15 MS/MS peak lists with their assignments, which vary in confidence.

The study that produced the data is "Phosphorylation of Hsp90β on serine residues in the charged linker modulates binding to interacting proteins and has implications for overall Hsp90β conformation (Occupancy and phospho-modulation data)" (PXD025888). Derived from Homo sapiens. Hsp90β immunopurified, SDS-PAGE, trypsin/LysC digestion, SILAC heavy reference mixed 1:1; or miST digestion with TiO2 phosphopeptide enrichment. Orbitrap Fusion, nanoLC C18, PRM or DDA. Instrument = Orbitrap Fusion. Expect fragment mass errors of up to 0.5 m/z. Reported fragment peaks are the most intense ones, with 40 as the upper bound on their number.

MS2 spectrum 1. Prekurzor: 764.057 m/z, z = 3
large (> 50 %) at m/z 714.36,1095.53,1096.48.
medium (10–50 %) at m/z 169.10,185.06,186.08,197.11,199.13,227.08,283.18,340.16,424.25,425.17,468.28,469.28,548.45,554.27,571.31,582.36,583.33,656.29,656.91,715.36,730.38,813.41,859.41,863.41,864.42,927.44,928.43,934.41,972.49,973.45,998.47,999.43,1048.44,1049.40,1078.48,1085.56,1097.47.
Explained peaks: 169.10 = a2 | 185.06 = y1 | 197.11 = b2 | 424.25 = b4 | 468.28 = y4 | 469.28 = y4 M+1 | 548.45 = y10^2 | 554.27 = b5-NH3 | 571.31 = b5 | 583.33 = y5 | 714.36 = y6 | 715.36 = y6 M+1 | 730.38 = b13-H2O^2 | 813.41 = y7 | 863.41 = b7 | 864.42 = b7 M+1 | 927.44 = y8 | 928.43 = y8 M+1 | 934.41 = b8 | 998.47 = y9 | 999.43 = y9 M+1 | 1048.44 = b9 | 1049.40 = b9 M+1 | 1078.48 = y10-NH3 | 1095.53 = y10 | 1096.48 = y10 M+1
Proposed peptides:
* PVLNFYEANFPANVMDVIAR(+10.01) - 99%
Order not shown by the fragments: P1-V2, L3-N4, Y6-E7, V17-A19

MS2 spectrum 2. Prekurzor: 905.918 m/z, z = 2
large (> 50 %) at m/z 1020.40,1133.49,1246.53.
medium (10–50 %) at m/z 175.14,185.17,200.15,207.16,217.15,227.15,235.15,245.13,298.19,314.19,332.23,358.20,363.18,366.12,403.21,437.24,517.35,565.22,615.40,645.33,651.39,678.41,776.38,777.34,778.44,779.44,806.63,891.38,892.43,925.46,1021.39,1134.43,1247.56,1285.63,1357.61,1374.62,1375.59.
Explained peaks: 175.14 = a2 | 185.17 = y1 | 314.19 = y2-H2O | 332.23 = y2 | 366.12 = b3 | 403.21 = y3 | 437.24 = b4 | 517.35 = y4 | 565.22 = b5 | 645.33 = y5 | 678.41 = b6 | 776.38 = y6 | 777.34 = y6 M+1 | 891.38 = y7 | 892.43 = y7 M+1 | 1020.40 = y8 | 1021.39 = y8 M+1 | 1133.49 = y9 | 1134.43 = y9 M+1 | 1246.53 = y10 | 1247.56 = y10 M+1 | 1357.61 = y11-NH3 | 1374.62 = y11 | 1375.59 = y11 M+1
Proposed peptides:
* SDYAQLLEDMQNAFR(+10.01) - 99%
Order not shown by the fragments: S1-Y3

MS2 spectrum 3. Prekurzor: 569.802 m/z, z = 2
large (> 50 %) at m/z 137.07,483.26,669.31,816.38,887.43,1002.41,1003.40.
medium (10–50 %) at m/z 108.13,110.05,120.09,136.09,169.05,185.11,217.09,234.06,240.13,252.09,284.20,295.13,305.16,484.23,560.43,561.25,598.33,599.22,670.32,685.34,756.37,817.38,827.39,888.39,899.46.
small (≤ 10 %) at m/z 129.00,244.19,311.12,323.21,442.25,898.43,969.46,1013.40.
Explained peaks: 120.09 = immonium F | 185.11 = y1 | 234.06 = b2-H2O | 252.09 = b2 | 295.13 = a3 or y2-H2O | 305.16 = b3-H2O | 323.21 = b3 | 442.25 = a4 | 483.26 = y4 | 484.23 = y4 M+1 | 598.33 = y5 | 599.22 = y5 M+1 | 669.31 = y6 | 670.32 = y6 M+1 | 816.38 = y7 | 817.38 = y7 M+1 | 887.43 = y8 | 888.39 = y8 M+1 | 1002.41 = y9 | 1003.40 = y9 M+1
Proposed peptides:
* K(+8.01)DAFADAVQR(+10.01) - 99%
Order not shown by the fragments: A7-Q9

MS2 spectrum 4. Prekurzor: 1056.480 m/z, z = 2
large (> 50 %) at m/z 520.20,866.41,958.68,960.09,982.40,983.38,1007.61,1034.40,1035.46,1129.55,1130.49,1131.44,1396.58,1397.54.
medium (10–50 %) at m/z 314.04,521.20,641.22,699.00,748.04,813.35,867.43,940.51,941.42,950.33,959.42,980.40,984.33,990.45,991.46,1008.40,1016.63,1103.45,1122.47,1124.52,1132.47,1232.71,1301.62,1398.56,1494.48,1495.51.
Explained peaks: none made
Proposed peptides: unknown

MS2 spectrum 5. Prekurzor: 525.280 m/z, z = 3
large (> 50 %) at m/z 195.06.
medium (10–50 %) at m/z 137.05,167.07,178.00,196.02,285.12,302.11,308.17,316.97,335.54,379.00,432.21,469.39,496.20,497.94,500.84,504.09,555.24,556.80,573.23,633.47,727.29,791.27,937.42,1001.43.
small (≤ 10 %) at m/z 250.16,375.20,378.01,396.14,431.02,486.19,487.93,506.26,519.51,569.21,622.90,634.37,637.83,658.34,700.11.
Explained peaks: 137.05 = y1-H2O | 167.07 = a2 | 195.06 = b2 | 285.12 = y2-NH3 | 302.11 = y2 | 308.17 = b3 | 396.14 = y7^2 | 496.20 = y4 | 506.26 = y13^3 | 519.51 = precursor-H2O^3 | 555.24 = b5-H2O | 556.80 = y10-H2O^2 | 573.23 = b5 | 791.27 = y7 | 1001.43 = y9
Proposed peptides:
* GHIK(+8.01)EPLGTHGHM(+15.99)K(+8.01) - 99%
Order not shown by the fragments: K4-E5, P6-L7, G8-H10, G11-H12, M13-K14

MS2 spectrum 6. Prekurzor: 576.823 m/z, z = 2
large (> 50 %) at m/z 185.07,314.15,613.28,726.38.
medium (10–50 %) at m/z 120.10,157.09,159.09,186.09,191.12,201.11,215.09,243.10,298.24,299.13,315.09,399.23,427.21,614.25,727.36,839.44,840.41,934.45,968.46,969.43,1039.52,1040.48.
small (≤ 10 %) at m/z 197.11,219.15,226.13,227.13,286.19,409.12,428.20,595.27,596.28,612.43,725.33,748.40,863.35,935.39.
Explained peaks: 157.09 = a2 | 159.09 = immonium W | 185.07 = y1 or b2 | 286.19 = a3 | 299.13 = y2 | 314.15 = b3 | 399.23 = a4 | 427.21 = y3 or b4 | 595.27 = y4-H2O | 613.28 = y4 | 614.25 = y4 M+1 | 726.38 = y5 | 727.36 = y5 M+1 | 839.44 = y6 | 840.41 = y6 M+1 | 968.46 = y7 | 969.43 = y7 M+1 | 1039.52 = y8 | 1040.48 = y8 M+1
Proposed peptides:
* LAEIIWQNR(+10.01) - 99%
Order not shown by the fragments: W6-Q7, N8-R9

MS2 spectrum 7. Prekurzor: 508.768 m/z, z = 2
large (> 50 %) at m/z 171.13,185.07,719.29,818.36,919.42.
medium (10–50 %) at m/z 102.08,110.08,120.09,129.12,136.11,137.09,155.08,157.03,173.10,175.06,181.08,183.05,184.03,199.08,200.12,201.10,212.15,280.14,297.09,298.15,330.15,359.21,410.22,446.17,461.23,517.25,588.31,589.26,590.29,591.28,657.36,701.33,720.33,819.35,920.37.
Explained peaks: 136.11 = immonium Y | 171.13 = a2 | 181.08 = b2-H2O | 185.07 = y1 | 199.08 = b2 | 280.14 = b3-H2O | 298.15 = b3 | 330.15 = y2-H2O | 461.23 = y3 | 590.29 = y4 | 591.28 = y4 M+1 | 701.33 = y5-H2O | 719.29 = y5 | 720.33 = y5 M+1 | 818.36 = y6 | 819.35 = y6 M+1 | 919.42 = y7 | 920.37 = y7 M+1
Proposed peptides:
* PTVEELYR(+10.01) - 99%
Order not shown by the fragments: L6-Y7

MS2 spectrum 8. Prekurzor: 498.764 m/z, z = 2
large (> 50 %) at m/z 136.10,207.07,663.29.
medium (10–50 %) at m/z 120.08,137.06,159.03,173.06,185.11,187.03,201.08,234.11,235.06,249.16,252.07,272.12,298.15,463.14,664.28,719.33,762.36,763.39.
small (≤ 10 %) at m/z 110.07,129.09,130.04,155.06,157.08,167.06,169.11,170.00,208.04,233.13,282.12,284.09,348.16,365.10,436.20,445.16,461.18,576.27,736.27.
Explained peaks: 120.08 = immonium F | 136.10 = immonium Y | 167.06 = y1-H2O | 185.11 = y1 | 207.07 = a2 | 235.06 = b2 | 298.15 = y2-H2O | 445.16 = y3-H2O | 463.14 = y3 | 576.27 = y4 | 663.29 = y5 | 664.28 = y5 M+1 | 762.36 = y6 | 763.39 = y6 M+1
Proposed peptides:
* AYVSLFMR(+10.01) - 99%
Order not shown by the fragments: A1-Y2, F6-M7

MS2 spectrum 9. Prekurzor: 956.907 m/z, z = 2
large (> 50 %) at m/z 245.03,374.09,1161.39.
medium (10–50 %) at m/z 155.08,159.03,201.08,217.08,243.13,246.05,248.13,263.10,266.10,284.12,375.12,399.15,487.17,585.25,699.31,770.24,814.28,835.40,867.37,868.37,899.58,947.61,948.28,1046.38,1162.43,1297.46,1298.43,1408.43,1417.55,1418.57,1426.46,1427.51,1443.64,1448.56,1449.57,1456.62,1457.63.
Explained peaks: 155.08 = y1 | 159.03 = immonium W | 217.08 = a2 | 245.03 = b2 | 266.10 = y2-H2O | 284.12 = y2 | 374.09 = b3 | 375.12 = b3 M+1 | 399.15 = y3 | 487.17 = b4 | 585.25 = y4 | 699.31 = y5 | 770.24 = y12^2 | 814.28 = y6 | 867.37 = b7 | 899.58 = y14^2 | 947.61 = precursor-H2O^2 | 1046.38 = y8 | 1161.39 = y9 | 1162.43 = y9 M+1 | 1297.46 = y10 | 1298.43 = y10 M+1 | 1426.46 = y11 | 1427.51 = y11 M+1
Proposed peptides:
* DEELEK(+8.01)DTMDNWDEK(+8.01) - 99%
Order not shown by the fragments: T8-M9

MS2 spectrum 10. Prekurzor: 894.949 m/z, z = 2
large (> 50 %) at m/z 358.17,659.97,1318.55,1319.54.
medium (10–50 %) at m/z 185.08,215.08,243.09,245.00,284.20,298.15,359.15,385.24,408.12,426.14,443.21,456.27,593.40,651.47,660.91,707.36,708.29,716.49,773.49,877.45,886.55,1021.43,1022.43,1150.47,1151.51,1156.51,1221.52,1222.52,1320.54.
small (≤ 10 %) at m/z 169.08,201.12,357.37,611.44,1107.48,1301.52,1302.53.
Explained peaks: 185.08 = y1 | 215.08 = a2 | 243.09 = b2 | 284.20 = y2 | 358.17 = b3 | 359.15 = b3 M+1 | 385.24 = y3 | 443.21 = a4 | 456.27 = y4 | 593.40 = y5 | 611.44 = y10^2 or a6 | 659.97 = y11^2 | 707.36 = y6 | 708.29 = y6 M+1 | 716.49 = y12^2 | 1021.43 = y8 | 1022.43 = y8 M+1 | 1150.47 = y9 | 1221.52 = y10 | 1222.52 = y10 M+1 | 1301.52 = y11-NH3 | 1318.55 = y11 | 1319.54 = y11 M+1
Proposed peptides:
* LEDLPAEQWNHATVR(+10.01) - 99%
Order not shown by the fragments: L1-E2, Q8-W9

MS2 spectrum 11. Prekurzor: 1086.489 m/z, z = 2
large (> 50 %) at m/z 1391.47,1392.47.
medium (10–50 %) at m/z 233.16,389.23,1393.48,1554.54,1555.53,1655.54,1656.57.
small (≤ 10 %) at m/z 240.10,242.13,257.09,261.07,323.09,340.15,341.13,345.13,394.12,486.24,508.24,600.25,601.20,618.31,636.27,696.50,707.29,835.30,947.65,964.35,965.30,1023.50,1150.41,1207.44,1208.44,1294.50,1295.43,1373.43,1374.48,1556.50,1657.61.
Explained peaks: 233.16 = a2 | 261.07 = b2 | 345.13 = y2 | 389.23 = b3 | 508.24 = y3 | 600.25 = b5-H2O | 618.31 = b5 | 636.27 = y4 | 696.50 = y12^2 | 707.29 = y5 | 835.30 = y6 | 964.35 = y7 | 1150.41 = y9 | 1207.44 = y10 | 1208.44 = b11 | 1294.50 = y11 | 1295.43 = y11 M+1 | 1373.43 = y12-H2O | 1374.48 = y12-NH3 | 1391.47 = y12 | 1392.47 = y12 M+1 | 1554.54 = y13 | 1555.53 = y13 M+1 | 1655.54 = y14 | 1656.57 = y14 M+1
Proposed peptides:
* FIQQTYPSGGEEQAQYC(+57.02)R(+10.01) - 99%
Order not shown by the fragments: F1-I2, G10-E11, C17-R18

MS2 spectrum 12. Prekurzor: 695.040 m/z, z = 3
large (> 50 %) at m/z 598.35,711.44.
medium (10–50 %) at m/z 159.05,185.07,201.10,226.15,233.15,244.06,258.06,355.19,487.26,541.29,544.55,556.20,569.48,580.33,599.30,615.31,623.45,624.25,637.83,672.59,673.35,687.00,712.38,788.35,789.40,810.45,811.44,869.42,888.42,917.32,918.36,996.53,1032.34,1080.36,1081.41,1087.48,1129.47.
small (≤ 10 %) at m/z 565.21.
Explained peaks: none made
Proposed peptides: unassigned

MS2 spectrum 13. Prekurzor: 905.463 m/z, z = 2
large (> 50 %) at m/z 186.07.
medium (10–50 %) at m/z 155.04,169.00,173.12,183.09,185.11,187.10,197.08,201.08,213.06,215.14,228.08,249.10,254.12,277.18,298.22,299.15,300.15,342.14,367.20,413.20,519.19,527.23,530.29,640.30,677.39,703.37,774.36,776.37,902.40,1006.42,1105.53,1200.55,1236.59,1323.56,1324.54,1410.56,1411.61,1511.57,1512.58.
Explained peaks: 155.04 = y1 | 169.00 = b2-NH3 | 186.07 = b2 | 254.12 = y2 | 299.15 = b3 | 367.20 = y3 | 530.29 = y4 | 677.39 = y5 | 776.37 = y6 | 902.40 = b9-NH3 | 1006.42 = y8 | 1105.53 = y9 | 1236.59 = y10 | 1323.56 = y11 | 1324.54 = y11 M+1 | 1410.56 = y12 | 1411.61 = y12 M+1 | 1511.57 = y13 | 1512.58 = y13 M+1
Proposed peptides:
* GQLTSSMVDDVFYIVK(+8.01) - 99%
Order not shown by the fragments: G1-Q2

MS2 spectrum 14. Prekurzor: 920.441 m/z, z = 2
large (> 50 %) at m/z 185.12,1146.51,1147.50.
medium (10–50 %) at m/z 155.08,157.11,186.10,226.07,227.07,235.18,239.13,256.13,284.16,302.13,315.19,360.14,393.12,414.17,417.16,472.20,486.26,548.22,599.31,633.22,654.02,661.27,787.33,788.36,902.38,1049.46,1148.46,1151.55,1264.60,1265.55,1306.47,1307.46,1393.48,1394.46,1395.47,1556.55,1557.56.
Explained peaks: 155.08 = y1 | 157.11 = a2 | 185.12 = b2 | 239.13 = y2-NH3 | 256.13 = y2 or a3 | 284.16 = b3 | 486.26 = y4 | 599.31 = y5 | 654.02 = y11^2 | 787.33 = y7 | 788.36 = y7 M+1 | 902.38 = y8 | 1049.46 = y9 | 1146.51 = y10 | 1147.50 = y10 M+1 | 1306.47 = y11 | 1307.46 = y11 M+1 | 1393.48 = y12 | 1394.46 = y12 M+1 | 1556.55 = y13 | 1557.56 = y13 M+1
Proposed peptides:
* IAVYSC(+57.02)PFDGMITETK(+8.01) - 99%
Order not shown by the fragments: I1-A2, G10-M11, T13-T15

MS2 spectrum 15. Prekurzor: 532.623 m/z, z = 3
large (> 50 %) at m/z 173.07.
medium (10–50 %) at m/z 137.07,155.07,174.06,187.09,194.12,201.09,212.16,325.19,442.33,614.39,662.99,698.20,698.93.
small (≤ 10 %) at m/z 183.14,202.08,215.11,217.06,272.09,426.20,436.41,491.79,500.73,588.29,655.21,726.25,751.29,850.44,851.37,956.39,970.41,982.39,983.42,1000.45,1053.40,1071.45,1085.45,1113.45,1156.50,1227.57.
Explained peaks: 137.07 = y1-H2O | 155.07 = y1 | 173.07 = a2 | 183.14 = b2-H2O | 194.12 = y2-H2O | 201.09 = b2 | 212.16 = y2 | 272.09 = b3 | 325.19 = y3 | 426.20 = y4 | 442.33 = y11^3 | 614.39 = y10^2 | 662.99 = y11^2 | 698.20 = y12^2 | 1227.57 = y10
Proposed peptides:
* SLAPFDR(+10.01)EPFTLGK(+8.01) - 99%
Order not shown by the fragments: S1-L2, F5-F10